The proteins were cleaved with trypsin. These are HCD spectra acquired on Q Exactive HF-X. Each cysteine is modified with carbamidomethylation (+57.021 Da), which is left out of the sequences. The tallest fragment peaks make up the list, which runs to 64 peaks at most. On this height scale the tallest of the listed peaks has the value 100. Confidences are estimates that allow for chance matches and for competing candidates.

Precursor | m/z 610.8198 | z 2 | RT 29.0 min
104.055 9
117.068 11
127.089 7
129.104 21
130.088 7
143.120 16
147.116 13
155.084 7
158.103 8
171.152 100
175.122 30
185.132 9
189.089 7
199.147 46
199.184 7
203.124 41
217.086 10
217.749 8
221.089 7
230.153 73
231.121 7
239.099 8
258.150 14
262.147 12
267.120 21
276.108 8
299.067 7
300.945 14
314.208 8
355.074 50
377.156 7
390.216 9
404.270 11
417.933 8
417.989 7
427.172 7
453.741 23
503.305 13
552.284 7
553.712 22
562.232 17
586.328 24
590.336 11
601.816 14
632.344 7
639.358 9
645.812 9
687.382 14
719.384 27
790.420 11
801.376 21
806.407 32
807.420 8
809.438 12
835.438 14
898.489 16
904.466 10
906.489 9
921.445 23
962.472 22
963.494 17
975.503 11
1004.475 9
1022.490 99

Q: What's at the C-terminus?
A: R (arginine).

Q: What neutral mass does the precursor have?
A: 1219.625 Da, found by subtracting 1.00728 from the m/z and multiplying the difference by 2.

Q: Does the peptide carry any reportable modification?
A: No, none to report.

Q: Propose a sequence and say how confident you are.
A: VVTDSSEIQSR
P(correct): 99%
Not ruled out: none close

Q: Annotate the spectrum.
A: a2 at 171.152 | y1 at 175.122 | b2 at 199.147 | y3 at 390.216 | y4 at 503.305 | y10-H2O 2+ at 552.284 | p-H2O 2+ at 601.816 | y5 at 632.344 | y6 at 719.384 | y7 at 806.407 | y8 at 921.445 | y9-H2O at 1004.475 | y9 at 1022.490